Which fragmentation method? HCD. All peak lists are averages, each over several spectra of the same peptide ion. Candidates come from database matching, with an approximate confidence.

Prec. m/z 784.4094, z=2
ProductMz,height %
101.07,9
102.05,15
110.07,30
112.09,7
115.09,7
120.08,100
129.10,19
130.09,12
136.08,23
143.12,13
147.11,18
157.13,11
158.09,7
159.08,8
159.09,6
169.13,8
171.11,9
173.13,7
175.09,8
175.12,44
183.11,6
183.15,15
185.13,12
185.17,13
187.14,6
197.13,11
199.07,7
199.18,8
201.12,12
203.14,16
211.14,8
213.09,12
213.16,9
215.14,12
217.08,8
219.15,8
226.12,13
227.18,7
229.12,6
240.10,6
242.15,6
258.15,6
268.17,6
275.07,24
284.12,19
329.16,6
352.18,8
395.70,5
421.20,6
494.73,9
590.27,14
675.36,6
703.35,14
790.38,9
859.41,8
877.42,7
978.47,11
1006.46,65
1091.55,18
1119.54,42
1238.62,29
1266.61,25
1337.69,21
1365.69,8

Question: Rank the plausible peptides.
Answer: RGDNFISSELFVLA, probability 99%

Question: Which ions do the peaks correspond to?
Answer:
immonium F	120.08
b9	1006.46
b10	1119.54
a11	1238.62
b11	1266.61
a12	1337.69
a10	1091.55
y2	203.14
immonium E	102.05
b6	703.35
b5	590.27
y2-H2O	185.13
a9	978.47
b7	790.38
b9-H2O²⁺	494.73
b12	1365.69
b8-H2O	859.41
b8	877.42
immonium R-NH3	112.09
b3	329.16
a6	675.36
b7²⁺	395.70

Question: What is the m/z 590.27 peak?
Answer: The identity of the m/z 590.27 peak is b5: the first 5 residues (RGDNF), charge 1+.

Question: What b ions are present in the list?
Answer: b3, b5, b6, b7, b8, b9, b10, b11 and b12.

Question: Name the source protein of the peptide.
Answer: Chaperone protein ClpB (clpB, P63284), residues 101 to 114.

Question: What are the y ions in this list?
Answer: y2.